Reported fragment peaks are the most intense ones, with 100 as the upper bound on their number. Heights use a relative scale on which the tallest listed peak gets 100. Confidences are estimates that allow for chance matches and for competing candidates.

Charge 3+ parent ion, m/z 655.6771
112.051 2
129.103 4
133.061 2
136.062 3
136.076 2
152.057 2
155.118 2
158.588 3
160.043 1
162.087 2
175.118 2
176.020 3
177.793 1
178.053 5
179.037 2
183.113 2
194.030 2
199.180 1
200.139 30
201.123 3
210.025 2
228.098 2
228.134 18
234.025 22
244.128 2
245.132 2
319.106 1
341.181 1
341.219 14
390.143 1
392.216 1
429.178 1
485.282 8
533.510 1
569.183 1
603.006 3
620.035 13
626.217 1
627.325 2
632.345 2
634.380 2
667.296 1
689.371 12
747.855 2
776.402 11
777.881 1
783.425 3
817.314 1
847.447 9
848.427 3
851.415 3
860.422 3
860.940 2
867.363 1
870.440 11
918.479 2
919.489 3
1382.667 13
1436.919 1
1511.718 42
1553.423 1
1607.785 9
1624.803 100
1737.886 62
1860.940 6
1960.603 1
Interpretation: NLILEENALGDHSRVER
P(correct): 90%
Modified residues: none
Molecular formula: C82H137N27O29
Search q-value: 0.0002
Organism: Escherichia coli
Observed mass: 1964.009 Da
Residues whose order the peaks leave open: N1-L2, N7-D11, H12-E16
Annotation:
1624.803,y14
1737.886,y15
1511.718,y13
200.139,a2
228.134,b2
341.219,b3
1382.667,y12
1607.785,y14-NH3
783.425,y6
175.118,y1
860.940,y15-NH3++
747.855,y13-NH3++
627.325,y11++
392.216,y6++

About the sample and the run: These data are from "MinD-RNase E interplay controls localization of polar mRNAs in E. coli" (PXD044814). The sample originates from Escherichia coli. Recorded for this sample: strain: chi1488 (minicell-producing); material: minicells (cell poles); extract: anti-GFP pull-down of MS2-GFP-bound RNA, on-bead tryptic digest. Enzyme used for proteolysis: trypsin. The experiment used Q Exactive Plus as its mass spectrometer. Processing: isotope clusters collapsed and converted to charge 1; other peaks left as measured.